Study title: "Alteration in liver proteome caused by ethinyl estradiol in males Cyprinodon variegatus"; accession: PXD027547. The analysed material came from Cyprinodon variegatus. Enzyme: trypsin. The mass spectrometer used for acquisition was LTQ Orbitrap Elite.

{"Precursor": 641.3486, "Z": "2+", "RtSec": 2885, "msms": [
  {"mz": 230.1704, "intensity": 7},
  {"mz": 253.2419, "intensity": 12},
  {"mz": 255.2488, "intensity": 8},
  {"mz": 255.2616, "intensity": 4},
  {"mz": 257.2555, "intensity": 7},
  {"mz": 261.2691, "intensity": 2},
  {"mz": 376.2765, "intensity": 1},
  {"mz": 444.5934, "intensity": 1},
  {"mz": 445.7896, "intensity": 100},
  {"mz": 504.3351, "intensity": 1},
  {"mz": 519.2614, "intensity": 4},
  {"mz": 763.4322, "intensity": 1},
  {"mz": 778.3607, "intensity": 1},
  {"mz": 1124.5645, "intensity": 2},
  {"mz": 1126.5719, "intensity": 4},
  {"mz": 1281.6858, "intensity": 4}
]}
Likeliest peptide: (tmt)-SSDMQQK(tmt)
Confidence in the match: weak
Annotated peaks: 230.17 = intact tag, 1281.69 = parent, 519.26 = b3, 778.36 = b5, 504.34 = y2, 376.28 = y1, 763.43 = y4